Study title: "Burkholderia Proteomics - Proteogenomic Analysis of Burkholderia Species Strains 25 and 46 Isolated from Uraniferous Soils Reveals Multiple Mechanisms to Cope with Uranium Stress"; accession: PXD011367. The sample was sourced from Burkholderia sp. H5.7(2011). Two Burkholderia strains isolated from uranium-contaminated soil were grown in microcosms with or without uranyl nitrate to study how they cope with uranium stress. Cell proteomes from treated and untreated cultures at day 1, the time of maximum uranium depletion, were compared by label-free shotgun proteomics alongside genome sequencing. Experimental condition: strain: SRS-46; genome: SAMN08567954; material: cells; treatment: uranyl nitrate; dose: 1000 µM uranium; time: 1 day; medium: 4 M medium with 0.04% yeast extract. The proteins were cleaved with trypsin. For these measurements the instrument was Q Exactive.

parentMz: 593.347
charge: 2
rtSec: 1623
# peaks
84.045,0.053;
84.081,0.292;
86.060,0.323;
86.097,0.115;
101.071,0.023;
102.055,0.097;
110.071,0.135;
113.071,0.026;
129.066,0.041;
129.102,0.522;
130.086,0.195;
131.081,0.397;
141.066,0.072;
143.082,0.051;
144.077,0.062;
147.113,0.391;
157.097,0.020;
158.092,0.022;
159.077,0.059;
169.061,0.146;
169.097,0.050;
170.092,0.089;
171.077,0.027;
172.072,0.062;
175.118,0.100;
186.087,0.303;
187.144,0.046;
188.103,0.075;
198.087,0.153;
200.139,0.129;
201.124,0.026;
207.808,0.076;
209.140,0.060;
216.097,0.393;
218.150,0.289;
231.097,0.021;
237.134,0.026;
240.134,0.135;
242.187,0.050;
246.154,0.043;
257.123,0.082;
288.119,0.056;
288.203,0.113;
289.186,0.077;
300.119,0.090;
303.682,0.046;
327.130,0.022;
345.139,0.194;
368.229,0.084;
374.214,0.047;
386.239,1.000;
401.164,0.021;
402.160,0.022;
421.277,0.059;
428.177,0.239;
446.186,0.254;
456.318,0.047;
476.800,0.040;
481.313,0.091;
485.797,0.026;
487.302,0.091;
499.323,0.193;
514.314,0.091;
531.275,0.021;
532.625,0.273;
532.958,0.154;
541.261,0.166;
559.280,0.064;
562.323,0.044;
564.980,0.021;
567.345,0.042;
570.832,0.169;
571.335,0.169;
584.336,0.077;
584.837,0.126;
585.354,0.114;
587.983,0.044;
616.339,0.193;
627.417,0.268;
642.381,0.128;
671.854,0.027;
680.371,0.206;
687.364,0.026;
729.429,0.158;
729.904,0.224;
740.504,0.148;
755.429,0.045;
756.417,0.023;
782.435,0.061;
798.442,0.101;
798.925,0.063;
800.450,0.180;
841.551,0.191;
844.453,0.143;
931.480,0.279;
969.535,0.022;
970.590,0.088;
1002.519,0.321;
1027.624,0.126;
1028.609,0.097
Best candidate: [+57.0215]-TGETIKIPAAK [90%]
Mods: carbamidomethylation on the N-terminus
Elemental formula: C52H92N14O17
Protein: Bacterial DNA-binding family protein (hupB, A0A081V8L5)
Ions assigned: 386.239 is y4, 129.102 is y1-H2O, 131.081 is a1, 216.097 is b2, 147.113 is y1, 84.081 is K-NH3 immonium, 218.150 is y2, 627.417 is y6, 446.186 is b4, 428.177 is b4-H2O, 130.086 is y1-NH3, 345.139 is b3, 499.323 is y5, 841.551 is y8, 800.450 is b7, 541.261 is b5-H2O, 198.087 is b2-H2O, 740.504 is y7, 240.134 is int PAA, 200.139 is y2-H2O, 1027.624 is y10, 584.837 is p-NH3++, 86.097 is L/I immonium, 102.055 is E immonium, 514.314 is y10++, 970.590 is y9, 368.229 is y4-H2O, 289.186 is y3, 584.336 is p-H2O++, 188.103 is a2, 782.435 is b7-H2O, 421.277 is y8++, 159.077 is b1, 288.119 is int GET, 84.045 is E-H2O immonium, 143.082 is int AA, 242.187 is int IK, 169.097 is int PA, 456.318 is int TIKI, 201.124 is y2-NH3, 687.364 is b6, 485.797 is y9++, 327.130 is b3-H2O, 231.097 is int ET